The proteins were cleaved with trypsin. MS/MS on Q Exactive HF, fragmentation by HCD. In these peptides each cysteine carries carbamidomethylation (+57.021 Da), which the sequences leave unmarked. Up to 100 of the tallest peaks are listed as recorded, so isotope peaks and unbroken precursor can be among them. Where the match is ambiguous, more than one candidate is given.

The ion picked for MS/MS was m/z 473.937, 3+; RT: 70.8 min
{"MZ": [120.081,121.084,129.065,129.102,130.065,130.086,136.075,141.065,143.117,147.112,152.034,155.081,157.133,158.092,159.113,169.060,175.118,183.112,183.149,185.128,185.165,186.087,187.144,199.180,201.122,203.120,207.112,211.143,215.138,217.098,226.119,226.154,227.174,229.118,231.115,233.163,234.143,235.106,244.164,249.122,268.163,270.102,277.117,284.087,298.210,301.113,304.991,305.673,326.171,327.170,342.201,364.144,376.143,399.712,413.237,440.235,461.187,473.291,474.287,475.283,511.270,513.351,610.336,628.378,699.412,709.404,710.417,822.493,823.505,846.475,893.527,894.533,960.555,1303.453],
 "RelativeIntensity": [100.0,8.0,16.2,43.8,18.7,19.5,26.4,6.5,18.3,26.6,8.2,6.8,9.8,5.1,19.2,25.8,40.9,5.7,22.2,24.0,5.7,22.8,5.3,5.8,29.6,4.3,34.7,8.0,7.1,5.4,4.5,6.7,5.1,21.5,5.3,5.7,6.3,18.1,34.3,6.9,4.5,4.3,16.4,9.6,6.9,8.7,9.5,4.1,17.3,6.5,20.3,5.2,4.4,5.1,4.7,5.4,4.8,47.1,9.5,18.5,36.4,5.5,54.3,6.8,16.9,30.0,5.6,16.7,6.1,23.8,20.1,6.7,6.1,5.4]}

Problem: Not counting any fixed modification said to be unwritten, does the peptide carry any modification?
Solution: None.

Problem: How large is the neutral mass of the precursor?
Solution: In daltons, 1418.789, from (m/z − 1.00728) × 3.

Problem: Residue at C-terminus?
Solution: Arginine [R].

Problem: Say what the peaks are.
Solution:
ion	m/z
a2	158.092
b2-NH3	169.060
y1	175.118
b2	186.087
b3-NH3	284.087
int. LLA	298.210
b3	301.113
y5^2+	305.673
int. DLL	342.201
int. DLLA	413.237
y3	440.235
y4	511.270
y5	610.336
y6	709.404
y7	822.493
y8	893.527
y8 iso1	894.533

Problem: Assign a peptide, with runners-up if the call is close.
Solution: GQDLLALVVAQHR
Estimated confidence: high, 99%

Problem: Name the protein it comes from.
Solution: Chromodomain-helicase-DNA-binding protein 1-like (Chd1l, Q9CXF7), residues 799 to 811.

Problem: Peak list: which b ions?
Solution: b2 and b3.

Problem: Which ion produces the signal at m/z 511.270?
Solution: Ion y4 is the peak at m/z 511.270: the last 4 residues (AQHR), charge 1+.